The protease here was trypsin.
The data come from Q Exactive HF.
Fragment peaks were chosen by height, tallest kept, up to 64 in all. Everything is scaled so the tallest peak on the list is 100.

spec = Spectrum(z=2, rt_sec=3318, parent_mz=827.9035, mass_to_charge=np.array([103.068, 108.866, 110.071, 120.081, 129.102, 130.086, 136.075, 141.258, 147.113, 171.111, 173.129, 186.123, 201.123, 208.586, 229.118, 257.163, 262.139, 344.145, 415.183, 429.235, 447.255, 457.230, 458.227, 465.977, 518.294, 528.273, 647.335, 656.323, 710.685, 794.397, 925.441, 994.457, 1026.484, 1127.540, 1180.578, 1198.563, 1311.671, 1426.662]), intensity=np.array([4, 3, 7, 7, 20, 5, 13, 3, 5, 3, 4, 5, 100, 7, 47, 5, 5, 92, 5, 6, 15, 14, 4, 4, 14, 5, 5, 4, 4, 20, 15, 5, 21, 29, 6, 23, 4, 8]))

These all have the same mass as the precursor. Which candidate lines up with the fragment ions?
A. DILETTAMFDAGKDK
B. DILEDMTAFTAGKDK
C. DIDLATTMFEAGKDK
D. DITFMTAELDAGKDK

C, sequence DIDLATTMFEAGKDK. The b and y ion matches total 6 for A, 6 for B, 17 for C and 6 for D.

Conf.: 99%
Explained peaks:
120.081 → immonium F
129.102 → y1-18
130.086 → y1-17
147.113 → y1
186.123 → int(GK)
201.123 → a2
229.118 → b2
257.163 → int(AGK)
262.139 → y2
344.145 → b3
429.235 → a4
447.255 → y4
457.230 → b4
518.294 → y5
528.273 → b5
647.335 → y6
656.323 → y12^2
794.397 → y7
925.441 → y8
1026.484 → y9
1127.540 → y10
1180.578 → y11-18
1198.563 → y11
1311.671 → y12
1426.662 → y13